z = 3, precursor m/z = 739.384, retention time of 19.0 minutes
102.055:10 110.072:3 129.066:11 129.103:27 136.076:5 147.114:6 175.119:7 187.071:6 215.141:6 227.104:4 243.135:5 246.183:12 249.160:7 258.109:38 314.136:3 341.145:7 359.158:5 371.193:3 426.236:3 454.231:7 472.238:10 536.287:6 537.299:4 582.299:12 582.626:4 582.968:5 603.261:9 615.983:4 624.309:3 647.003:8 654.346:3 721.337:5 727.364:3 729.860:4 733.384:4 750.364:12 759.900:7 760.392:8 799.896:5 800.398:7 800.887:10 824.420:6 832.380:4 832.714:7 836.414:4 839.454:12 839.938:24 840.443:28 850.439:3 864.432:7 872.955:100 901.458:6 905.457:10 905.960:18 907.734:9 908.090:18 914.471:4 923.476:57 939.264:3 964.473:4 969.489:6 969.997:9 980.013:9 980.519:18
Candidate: AGEITPEMETVAKRENVDVK, probability 0.90
Modified residues: none; Formula: C93H158N26O34S; Explained intensity: 53%; Bond coverage: 8 of 19; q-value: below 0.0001; Source protein: Phosphomethylpyrimidine synthase (DEACI_0775, A0A8S0Y1Z0); Residues: 12-31; Taxon: Acididesulfobacillus acetoxydans; Order taken from the database: A1-G2, M8-D18
What each peak is: y15++ (872.955) | y16++ (923.476) | b3+ (258.109) | y1-H2O+ (129.103) | y17++ M+1 (980.519) | y2+ (246.183) | b2+ (129.066) | immonium E (102.055) | b5+ (472.238) | y17++ (980.013) | y13++ (759.900) | y15-NH3++ (864.432) | b5-H2O+ (454.231) | int(GE) (187.071) | y14++ (824.420) | int(IT) (215.141) | y1+ (147.114) | int(EI) (243.135) | y16-H2O++ (914.471) | precursor-H2O+++ (733.384) | int(PE) (227.104) | b4+ (371.193)

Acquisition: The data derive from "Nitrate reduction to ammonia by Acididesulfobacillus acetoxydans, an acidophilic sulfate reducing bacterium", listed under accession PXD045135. Source species: Acididesulfobacillus acetoxydans. Recorded for this sample: strain: DSM 29876; material: cells; medium: anoxic basal medium with glycerol and yeast extract; time: mid-exponential phase; treatment: nitrate as electron acceptor (20 mM nitrate). The digest was prepared with trypsin. Precursors were fragmented using HCD; instrument: Orbitrap Exploris 480.